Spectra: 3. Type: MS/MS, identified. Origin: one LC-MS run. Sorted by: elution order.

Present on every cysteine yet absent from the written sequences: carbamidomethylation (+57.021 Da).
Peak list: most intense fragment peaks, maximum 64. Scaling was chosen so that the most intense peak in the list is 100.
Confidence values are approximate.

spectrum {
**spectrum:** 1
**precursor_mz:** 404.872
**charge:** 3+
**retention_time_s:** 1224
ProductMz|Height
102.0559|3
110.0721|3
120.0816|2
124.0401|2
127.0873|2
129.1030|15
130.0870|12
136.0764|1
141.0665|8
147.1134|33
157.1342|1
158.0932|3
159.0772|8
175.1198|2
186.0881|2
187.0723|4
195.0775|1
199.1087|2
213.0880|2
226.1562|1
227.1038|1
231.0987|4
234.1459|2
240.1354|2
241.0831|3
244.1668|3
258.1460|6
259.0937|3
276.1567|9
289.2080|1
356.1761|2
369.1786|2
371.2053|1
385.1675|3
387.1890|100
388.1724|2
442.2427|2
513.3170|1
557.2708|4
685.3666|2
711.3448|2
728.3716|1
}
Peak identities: 147.1134 is y1 | 234.1459 is y2 | 371.2053 is y3 | 442.2427 is y4 | 557.2708 is y5 | 685.3666 is y6 | 129.1030 is y1-H2O | 130.0870 is y1-NH3 | 102.0559 is E immonium | 110.0721 is H immonium
Peptide call: [+43.0058]-GENALKDAHSK
Conf.: almost certain

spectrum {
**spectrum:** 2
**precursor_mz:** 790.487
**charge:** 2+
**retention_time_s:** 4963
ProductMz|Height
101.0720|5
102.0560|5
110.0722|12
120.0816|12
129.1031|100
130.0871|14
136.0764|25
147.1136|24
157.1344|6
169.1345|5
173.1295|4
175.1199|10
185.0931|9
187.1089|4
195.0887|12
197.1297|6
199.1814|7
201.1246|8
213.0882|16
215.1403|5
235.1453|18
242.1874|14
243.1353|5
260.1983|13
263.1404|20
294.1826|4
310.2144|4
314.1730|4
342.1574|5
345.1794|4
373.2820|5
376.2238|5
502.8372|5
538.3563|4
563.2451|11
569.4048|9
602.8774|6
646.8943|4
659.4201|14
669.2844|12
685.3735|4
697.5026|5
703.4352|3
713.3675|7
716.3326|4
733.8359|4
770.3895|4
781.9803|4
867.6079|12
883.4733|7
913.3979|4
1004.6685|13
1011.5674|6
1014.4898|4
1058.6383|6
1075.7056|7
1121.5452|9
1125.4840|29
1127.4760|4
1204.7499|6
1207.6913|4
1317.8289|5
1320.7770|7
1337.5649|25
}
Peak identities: 147.1136 is y1 | 260.1983 is y2 | 373.2820 is y3 | 569.4048 is y5 | 697.5026 is y6 | 867.6079 is y8 | 1004.6685 is y9 | 502.8372 is y9^2+ | 1075.7056 is y10 | 538.3563 is y10^2+ | 1204.7499 is y11 | 602.8774 is y11^2+ | 1317.8289 is y12 | 659.4201 is y12^2+ | 263.1404 is b2 | 376.2238 is b3 | 713.3675 is b6 | 770.3895 is b7 | 883.4733 is b8 | 1011.5674 is b9 | 1207.6913 is b11 | 1320.7770 is b12 | 129.1031 is y1-H2O | 130.0871 is y1-NH3 | 242.1874 is y2-H2O | 235.1453 is a2 | 685.3735 is a6 | 781.9803 is parent-NH3^2+ | 169.1345 is int PV-CO | 195.0887 is int HG | 197.1297 is int PV | 215.1403 is int LE-CO | 243.1353 is int LE | 310.2144 is int PVI | 314.1730 is int LEA | 102.0560 is E immonium | 110.0722 is H immonium | 136.0764 is Y immonium
Peptide call: YVLEAHGLKPVILK
Conf.: almost certain

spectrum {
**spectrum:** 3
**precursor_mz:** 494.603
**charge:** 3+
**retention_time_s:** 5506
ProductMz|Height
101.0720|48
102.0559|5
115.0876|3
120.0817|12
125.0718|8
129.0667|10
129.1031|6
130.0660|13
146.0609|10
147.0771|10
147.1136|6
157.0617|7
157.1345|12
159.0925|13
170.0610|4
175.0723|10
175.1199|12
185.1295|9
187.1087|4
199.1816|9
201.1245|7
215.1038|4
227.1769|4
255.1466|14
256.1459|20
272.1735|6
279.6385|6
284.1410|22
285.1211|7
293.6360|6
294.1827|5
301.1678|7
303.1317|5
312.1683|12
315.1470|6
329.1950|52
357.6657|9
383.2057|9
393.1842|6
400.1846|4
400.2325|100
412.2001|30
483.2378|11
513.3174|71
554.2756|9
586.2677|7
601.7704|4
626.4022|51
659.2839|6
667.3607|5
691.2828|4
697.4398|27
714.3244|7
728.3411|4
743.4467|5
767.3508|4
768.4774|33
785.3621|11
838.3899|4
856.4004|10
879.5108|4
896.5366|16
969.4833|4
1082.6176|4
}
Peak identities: 175.1199 is y1 | 272.1735 is y2 | 329.1950 is y3 | 400.2325 is y4 | 513.3174 is y5 | 626.4022 is y6 | 697.4398 is y7 | 768.4774 is y8 | 896.5366 is y9 | 1082.6176 is y10 | 175.0723 is b2 | 303.1317 is b3 | 400.1846 is b4 | 586.2677 is b5 | 714.3244 is b6 | 785.3621 is b7 | 856.4004 is b8 | 969.4833 is b9 | 255.1466 is y2-NH3 | 312.1683 is y3-NH3 | 383.2057 is y4-NH3 | 879.5108 is y9-NH3 | 157.0617 is b2-H2O | 285.1211 is b3-H2O | 767.3508 is b7-H2O | 838.3899 is b8-H2O | 147.0771 is a2 | 129.0667 is int AG | 157.1345 is int AL-CO | 185.1295 is int AL | 199.1816 is int LL-CO | 227.1769 is int LL | 256.1459 is int PW-CO | 284.1410 is int PW | 315.1470 is int WQ | 412.2001 is int QPW | 483.2378 is int PWQA | 554.2756 is int PWQAA | 667.3607 is int PWQAAL | 101.0720 is Q immonium | 159.0925 is W immonium
Peptide call: SSQPWQAALLAGPR
Conf.: almost certain

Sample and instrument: The biological source of the sample is Homo sapiens. The sample: material: saliva; clinical group: healthy; fraction: 6. Digest: trypsin. The spectra were recorded with HCD fragmentation.